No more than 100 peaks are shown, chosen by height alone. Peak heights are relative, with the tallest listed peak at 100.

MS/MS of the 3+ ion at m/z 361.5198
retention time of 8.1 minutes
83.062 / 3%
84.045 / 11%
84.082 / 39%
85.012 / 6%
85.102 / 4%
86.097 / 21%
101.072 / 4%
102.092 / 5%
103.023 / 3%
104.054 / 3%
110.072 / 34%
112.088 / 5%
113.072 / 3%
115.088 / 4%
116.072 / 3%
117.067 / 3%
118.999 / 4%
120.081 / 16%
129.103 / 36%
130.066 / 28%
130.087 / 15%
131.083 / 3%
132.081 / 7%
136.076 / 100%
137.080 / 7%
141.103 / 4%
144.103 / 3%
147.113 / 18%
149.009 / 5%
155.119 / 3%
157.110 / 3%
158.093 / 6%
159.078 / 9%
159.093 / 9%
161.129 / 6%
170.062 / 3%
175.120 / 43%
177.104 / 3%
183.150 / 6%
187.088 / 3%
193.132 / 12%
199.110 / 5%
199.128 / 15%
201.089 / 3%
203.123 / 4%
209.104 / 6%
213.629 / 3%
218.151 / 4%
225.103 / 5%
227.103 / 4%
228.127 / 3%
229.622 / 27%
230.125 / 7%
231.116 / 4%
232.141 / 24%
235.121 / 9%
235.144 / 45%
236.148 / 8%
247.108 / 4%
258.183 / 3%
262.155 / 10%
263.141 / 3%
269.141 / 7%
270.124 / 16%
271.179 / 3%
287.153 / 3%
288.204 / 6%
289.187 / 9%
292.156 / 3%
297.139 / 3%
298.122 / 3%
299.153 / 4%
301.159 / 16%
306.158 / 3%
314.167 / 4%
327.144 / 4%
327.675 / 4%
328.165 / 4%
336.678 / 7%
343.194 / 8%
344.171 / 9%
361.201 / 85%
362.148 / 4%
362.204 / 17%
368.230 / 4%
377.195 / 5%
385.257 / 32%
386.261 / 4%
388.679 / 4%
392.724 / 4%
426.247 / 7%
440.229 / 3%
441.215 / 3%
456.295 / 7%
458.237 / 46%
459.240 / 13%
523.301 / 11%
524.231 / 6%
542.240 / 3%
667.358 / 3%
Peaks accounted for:
mz,ion
84.045,Q-NH3 immonium
84.082,K-NH3 immonium
101.072,a1
110.072,H immonium
129.103,y1-H2O
130.087,y1-NH3
147.113,y1
159.093,W immonium
213.629,y4 2+
218.151,y2
262.155,y5 2+
271.179,y3-H2O
287.153,a2
289.187,y3
297.139,b2-H2O
298.122,b2-NH3
388.679,b7-H2O 2+
426.247,y4
523.301,y5
542.240,b5-H2O
667.358,y7
Sequence: QWTGSPHAAK (90%)
Elemental formula: C48H71N15O14 | Share of listed intensity explained: 21% | Bonds covered: 6 of 9 | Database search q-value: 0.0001 | Protein's organism: Kuenenia stuttgartiensis | Order not shown by the fragments: Q1-T3, G4-S5

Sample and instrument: Species listed for the study: Candidatus Kuenenia stuttgartensis and Candidatus Brocadia sapporoensis. Conditions of this sample: material: enrichment culture biomass. enzyme=trypsin. Mass spectrometer Q Exactive, fragmentation HCD.